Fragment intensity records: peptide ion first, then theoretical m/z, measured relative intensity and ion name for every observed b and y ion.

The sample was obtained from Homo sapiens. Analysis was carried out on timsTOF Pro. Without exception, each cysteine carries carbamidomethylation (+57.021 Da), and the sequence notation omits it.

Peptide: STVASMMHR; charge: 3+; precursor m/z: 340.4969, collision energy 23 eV
	312.1779 -> 62 "y2+"
	443.2184 -> 62 "y3+"
	574.2589 -> 100 "y4+"
	661.2908 -> 34 "y5+"
	732.3280 -> 59 "y6+"

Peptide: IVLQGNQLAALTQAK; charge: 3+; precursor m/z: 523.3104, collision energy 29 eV
	213.1598 -> 59 "b2+"
	447.2562 -> 100 "y4+"
	454.3024 -> 37 "b4+"
	511.3239 -> 45 "b5+"
	560.3402 -> 50 "y5+"
	625.3668 -> 19 "b6+"
	631.3774 -> 98 "y6+"
	702.4145 -> 71 "y7+"
	753.4254 -> 78 "b7+"
	815.4985 -> 40 "y8+"
	866.5094 -> 36 "b8+"
	943.5571 -> 8 "y9+"
	1114.6215 -> 29 "y11+"

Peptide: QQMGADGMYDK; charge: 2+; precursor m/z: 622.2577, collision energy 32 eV
	257.1244 -> 70 "b2+"
	262.1397 -> 54 "y2+"
	388.1649 -> 57 "b3+"
	425.2031 -> 73 "y3+"
	516.2235 -> 37 "b5+"
	556.2436 -> 52 "y4+"
	613.2650 -> 100 "y5+"
	688.2719 -> 53 "b7+"
	728.2920 -> 98 "y6+"
	799.3291 -> 26 "y7+"
	856.3505 -> 91 "y8+"
	982.3757 -> 42 "b9+"
	987.3911 -> 48 "y9+"
	1115.4496 -> 36 "y10+"

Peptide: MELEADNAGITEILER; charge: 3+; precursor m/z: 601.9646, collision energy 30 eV
	304.1616 -> 61 "y2+"
	417.2456 -> 45 "y3+"
	503.2170 -> 63 "b4+"
	530.3297 -> 84 "y4+"
	574.2542 -> 29 "b5+"
	659.3723 -> 25 "y5+"
	689.2811 -> 42 "b6+"
	760.4199 -> 100 "y6+"
	772.4017 -> 46 "y14++"
	803.3240 -> 35 "b7+"
	873.5040 -> 26 "y7+"
	874.3611 -> 47 "b8+"
	930.5255 -> 34 "y8+"
	931.3826 -> 13 "b9+"

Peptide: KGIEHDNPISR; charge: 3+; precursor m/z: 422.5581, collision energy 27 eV
	375.2350 -> 38 "y3+"
	419.7119 -> 50 "y7++"
	428.2504 -> 41 "b4+"
	472.2878 -> 81 "y4+"
	484.2332 -> 92 "y8++"
	540.7753 -> 61 "y9++"
	565.3093 -> 25 "b5+"
	569.2860 -> 100 "y10++"
	586.3307 -> 55 "y5+"
	680.3362 -> 34 "b6+"
	701.3577 -> 91 "y6+"
	794.3792 -> 23 "b7+"
	838.4166 -> 17 "y7+"
	967.4592 -> 23 "y8+"

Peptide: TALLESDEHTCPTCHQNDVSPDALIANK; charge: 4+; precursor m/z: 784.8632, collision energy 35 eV
	261.1557 -> 92 "y2+"
	286.1761 -> 100 "b3+"
	332.1928 -> 54 "y3+"
	399.2602 -> 50 "b4+"
	421.2425 -> 36 "y8++"
	445.2769 -> 39 "y4+"
	514.2928 -> 60 "y10++"
	528.3028 -> 58 "b5+"
	615.3348 -> 16 "b6+"
	629.3981 -> 58 "y6+"
	692.8570 -> 59 "y13++"
	728.3246 -> 39 "b13++"
	761.3864 -> 73 "y14++"
	841.4778 -> 53 "y8+"
	859.4044 -> 33 "b8+"
	928.5098 -> 40 "y9+"
	940.8987 -> 44 "b16++"
	1055.4337 -> 50 "b18++"
	1261.5554 -> 44 "y22++"
	1403.1263 -> 7 "b25++"